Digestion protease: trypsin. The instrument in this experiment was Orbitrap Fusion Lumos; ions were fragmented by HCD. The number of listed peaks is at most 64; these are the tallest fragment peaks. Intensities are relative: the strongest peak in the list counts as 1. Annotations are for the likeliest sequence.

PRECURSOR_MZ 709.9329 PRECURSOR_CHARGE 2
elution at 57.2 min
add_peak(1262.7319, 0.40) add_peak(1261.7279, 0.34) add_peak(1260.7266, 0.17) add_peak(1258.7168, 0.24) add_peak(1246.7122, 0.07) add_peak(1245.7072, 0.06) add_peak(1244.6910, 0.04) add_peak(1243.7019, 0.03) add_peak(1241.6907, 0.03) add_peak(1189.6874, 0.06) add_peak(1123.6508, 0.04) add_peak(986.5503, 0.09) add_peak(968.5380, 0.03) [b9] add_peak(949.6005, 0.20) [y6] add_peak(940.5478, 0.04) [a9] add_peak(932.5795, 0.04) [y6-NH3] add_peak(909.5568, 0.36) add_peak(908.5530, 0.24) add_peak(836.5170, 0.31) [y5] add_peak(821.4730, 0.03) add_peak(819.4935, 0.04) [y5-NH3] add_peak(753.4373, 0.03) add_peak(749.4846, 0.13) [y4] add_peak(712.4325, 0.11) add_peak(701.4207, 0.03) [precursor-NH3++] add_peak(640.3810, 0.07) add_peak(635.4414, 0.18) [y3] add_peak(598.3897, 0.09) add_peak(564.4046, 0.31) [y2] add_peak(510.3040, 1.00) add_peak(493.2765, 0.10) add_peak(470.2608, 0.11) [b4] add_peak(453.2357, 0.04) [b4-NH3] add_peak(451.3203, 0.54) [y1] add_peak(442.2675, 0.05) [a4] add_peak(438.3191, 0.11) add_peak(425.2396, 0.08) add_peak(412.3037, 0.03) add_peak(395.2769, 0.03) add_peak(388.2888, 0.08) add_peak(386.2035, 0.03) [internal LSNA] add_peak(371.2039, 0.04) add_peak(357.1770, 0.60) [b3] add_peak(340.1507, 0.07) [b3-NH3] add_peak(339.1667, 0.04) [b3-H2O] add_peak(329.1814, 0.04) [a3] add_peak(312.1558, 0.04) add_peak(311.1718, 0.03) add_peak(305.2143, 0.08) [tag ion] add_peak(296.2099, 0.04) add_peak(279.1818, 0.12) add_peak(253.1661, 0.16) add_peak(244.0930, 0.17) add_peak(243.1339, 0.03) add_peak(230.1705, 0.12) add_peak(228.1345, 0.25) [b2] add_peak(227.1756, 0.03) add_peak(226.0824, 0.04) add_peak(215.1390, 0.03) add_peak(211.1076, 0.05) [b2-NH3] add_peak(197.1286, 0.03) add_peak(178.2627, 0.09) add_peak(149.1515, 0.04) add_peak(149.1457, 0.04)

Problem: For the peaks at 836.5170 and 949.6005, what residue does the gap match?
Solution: The peaks are 113.0835 apart, matching leucine or isoleucine (L/I) with residue mass 113.0841.

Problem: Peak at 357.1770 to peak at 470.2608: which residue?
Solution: The peaks are 113.0838 apart, matching leucine or isoleucine (L/I) with residue mass 113.0841.

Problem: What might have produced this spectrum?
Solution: INEILSNALK(tmtpro) (confident, 99%)

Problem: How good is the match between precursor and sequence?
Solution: That is an error of +3.3 ppm, since the calculated m/z is 709.9305.

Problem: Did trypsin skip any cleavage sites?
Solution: No, none.